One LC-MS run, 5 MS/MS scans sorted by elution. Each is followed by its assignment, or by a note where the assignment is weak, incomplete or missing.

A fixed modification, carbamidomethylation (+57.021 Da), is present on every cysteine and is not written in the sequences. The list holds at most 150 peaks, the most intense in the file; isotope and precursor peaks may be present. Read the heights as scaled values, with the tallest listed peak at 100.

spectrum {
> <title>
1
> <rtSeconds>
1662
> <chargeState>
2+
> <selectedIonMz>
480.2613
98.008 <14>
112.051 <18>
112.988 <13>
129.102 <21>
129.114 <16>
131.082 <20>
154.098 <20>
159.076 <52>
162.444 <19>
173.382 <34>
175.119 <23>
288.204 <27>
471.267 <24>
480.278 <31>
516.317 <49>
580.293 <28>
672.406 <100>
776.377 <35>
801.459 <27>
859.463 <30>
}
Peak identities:
m/z 175.119: y1
m/z 288.204: y2
m/z 516.317: y4
m/z 672.406: y6
m/z 159.076: b2
m/z 131.082: a2
m/z 129.114: immonium R
Ranked matches:
1. TGEGVVELR (confidence 99%)
Modified residues: none
Calculated mass: 958.5084 Da
Precursor error: -0.3 ppm
Bond coverage: 5 of 8
Protein's organism: Ferrimicrobium acidiphilum

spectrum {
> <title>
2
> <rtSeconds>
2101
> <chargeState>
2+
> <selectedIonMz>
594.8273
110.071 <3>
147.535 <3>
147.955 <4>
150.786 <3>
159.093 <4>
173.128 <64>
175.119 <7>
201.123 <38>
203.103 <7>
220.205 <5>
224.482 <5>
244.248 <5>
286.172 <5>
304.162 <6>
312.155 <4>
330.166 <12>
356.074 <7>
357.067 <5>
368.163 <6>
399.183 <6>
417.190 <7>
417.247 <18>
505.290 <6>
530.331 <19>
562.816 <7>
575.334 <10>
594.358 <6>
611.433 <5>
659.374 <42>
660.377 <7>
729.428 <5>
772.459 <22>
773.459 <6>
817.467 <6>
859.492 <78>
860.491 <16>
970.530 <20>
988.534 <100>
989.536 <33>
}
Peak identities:
m/z 175.119: y1
m/z 304.162: y2
m/z 417.247: y3
m/z 530.331: y4
m/z 659.374: y5
m/z 772.459: y6
m/z 859.492: y7
m/z 988.534: y8
m/z 201.123: b2
m/z 330.166: b3
m/z 970.530: y8-18
m/z 312.155: b3-18
m/z 173.128: a2
m/z 660.377: y5 iso1
m/z 773.459: y6 iso1
m/z 860.491: y7 iso1
m/z 989.536: y8 iso1
Ranked matches:
1. SLESLEILER (confidence 99%)
Modified residues: none
Calculated mass: 1187.6398 Da
Precursor error: +0.2 ppm
Bond coverage: 8 of 9
Protein's organism: Ferrimicrobium acidiphilum

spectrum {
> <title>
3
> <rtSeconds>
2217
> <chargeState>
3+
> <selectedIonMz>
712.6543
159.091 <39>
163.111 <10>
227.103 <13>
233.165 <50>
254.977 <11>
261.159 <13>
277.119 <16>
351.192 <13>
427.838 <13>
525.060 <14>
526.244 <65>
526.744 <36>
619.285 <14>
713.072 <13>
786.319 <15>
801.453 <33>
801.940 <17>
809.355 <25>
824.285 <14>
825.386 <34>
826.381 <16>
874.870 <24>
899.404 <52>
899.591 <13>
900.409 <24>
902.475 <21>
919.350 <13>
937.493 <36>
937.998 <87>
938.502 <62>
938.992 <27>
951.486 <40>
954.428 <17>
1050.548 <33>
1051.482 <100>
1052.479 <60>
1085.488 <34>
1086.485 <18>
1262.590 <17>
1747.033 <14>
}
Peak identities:
m/z 825.386: y7
m/z 954.428: y8
m/z 1051.482: y9
m/z 526.244: y9^2+
m/z 619.285: y10^2+
m/z 786.319: b6
m/z 899.404: b7
m/z 1085.488: b8
m/z 227.103: internal PE
m/z 277.119: internal FE
m/z 159.091: immonium W
m/z 526.744: y9^2+ iso1
m/z 900.409: b7 iso1
m/z 1052.479: y9 iso1
m/z 1086.485: b8 iso1
Ranked matches:
1. NQYDHQLWPEMEAAFEK (confidence 90%)
Modified residues: none
Calculated mass: 2134.9418 Da
Precursor error: -0.4 ppm
Bond coverage: 5 of 16
Protein's organism: Ferrimicrobium acidiphilum

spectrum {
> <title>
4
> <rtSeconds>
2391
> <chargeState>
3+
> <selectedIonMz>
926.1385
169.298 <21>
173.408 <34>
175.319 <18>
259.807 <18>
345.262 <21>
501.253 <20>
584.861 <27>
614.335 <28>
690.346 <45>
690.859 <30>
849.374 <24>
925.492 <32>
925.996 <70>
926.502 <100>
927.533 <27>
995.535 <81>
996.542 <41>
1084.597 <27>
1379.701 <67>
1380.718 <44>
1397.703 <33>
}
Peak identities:
m/z 501.253: y4
m/z 614.335: y5
m/z 995.535: y9
m/z 1379.701: y13
m/z 690.346: y13^2+
m/z 1397.703: b12
m/z 690.859: b12-17^2+
m/z 996.542: y9 iso1
Ranked matches:
1. EKIYLYAWASATPEASPANVLPCPK (confidence 60%)

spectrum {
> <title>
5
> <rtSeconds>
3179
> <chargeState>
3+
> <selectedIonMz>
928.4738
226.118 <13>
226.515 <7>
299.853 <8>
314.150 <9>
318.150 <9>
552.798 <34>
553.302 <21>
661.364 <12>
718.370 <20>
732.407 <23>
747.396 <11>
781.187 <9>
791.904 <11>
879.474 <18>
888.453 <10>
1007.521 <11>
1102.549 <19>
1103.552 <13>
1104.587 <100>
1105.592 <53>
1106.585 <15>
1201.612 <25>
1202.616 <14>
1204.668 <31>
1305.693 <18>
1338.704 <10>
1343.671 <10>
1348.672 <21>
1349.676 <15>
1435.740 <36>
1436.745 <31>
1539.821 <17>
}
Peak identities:
m/z 661.364: y5
m/z 732.407: y6
m/z 879.474: y7
m/z 1007.521: y8
m/z 1104.587: y9
m/z 552.798: y9^2+
m/z 1338.704: y11
m/z 1435.740: y12
m/z 718.370: y12^2+
m/z 791.904: y13^2+
m/z 1102.549: b11
m/z 1201.612: b12
m/z 1348.672: b13
m/z 226.118: internal PQ
m/z 553.302: y9^2+ iso1
m/z 1103.552: b11 iso1
m/z 1105.592: y9 iso1
m/z 1106.585: y9 iso2
m/z 1202.616: b12 iso1
m/z 1349.676: b13 iso1
m/z 1436.745: y12 iso1
Ranked matches:
1. IGDALYADSPVVFPSFPQFAPELFR (confidence 90%)
Modified residues: none
Calculated mass: 2782.4007 Da
Precursor error: -0.4 ppm
Bond coverage: 9 of 24
Protein's organism: Ferrimicrobium acidiphilum

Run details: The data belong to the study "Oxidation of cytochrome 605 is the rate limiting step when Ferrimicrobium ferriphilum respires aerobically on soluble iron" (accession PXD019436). Species sampled: Ferrimicrobium acidiphilum DSM 19497. Conditions of this sample: strain: DSM 19497; material: cells. For digestion, trypsin was used. Fragmentation was carried out by HCD, with Orbitrap Fusion as the instrument.